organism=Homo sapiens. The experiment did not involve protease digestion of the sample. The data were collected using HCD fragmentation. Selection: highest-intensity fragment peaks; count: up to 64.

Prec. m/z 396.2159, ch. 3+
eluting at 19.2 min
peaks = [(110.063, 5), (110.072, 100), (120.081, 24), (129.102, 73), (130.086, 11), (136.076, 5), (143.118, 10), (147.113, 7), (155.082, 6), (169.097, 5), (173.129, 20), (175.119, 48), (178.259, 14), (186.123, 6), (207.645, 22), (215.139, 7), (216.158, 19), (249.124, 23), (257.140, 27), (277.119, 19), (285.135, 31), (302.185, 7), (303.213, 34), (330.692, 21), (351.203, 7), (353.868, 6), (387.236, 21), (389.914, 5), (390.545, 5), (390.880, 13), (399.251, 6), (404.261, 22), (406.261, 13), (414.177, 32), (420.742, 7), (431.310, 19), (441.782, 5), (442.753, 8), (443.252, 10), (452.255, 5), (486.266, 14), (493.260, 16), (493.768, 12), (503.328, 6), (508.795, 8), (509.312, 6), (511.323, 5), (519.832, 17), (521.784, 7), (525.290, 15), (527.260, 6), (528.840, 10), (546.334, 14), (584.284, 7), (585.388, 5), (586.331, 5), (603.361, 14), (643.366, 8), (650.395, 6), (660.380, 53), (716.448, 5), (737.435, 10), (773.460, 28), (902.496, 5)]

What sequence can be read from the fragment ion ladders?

A precursor at m/z 396.2159 with charge 3+ means a neutral mass of 1185.626 Da.

y-ion series, C-terminus onward, starting at 19.018 (water plus a proton):
y1 175.119: +156.101 = R
y2 303.213: +128.094 = K
y3 431.310: +128.097 = K
y4 546.334: +115.024 = D
y5 603.361: +57.027 = G
y6 660.380: +57.019 = G
y7 773.460: +113.080 = L/I
y8 902.496: +129.036 = E
Last y -> MH+ (whole peptide): 284.14 = perhaps F + H (order unknown)

b series, N-terminal residue first, counted from a proton (1.007):
b2 285.135: +284.128 = perhaps F + H (order unknown)
b3 414.177: +129.042 = E
b4 527.260: +113.083 = L/I
b5 584.284: +57.024 = G

Combined: [284.128]ELGGDKKR. These steps give only the mass of each gap. Any L could be I.

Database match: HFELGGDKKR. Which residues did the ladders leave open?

284.128 Da is HF, whose residues add up to 284.127.
Its calculated mass is 1185.625 Da, and the precursor gives 1185.626.

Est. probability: 0.99
Ions assigned:
110.072 → imm H
120.081 → imm F
175.119 → y1
207.645 → y3-17^2
216.158 → y3^2
249.124 → internal FE-28
257.140 → a2
277.119 → internal FE
285.135 → b2
302.185 → y5^2
303.213 → y2
330.692 → y6^2
387.236 → y7^2
390.545 → precursor-17^3
414.177 → b3
431.310 → y3
442.753 → y8-18^2
443.252 → y8-17^2
525.290 → y9^2
527.260 → b4
546.334 → y4
584.284 → b5
586.331 → y5-17
603.361 → y5
660.380 → y6
773.460 → y7
902.496 → y8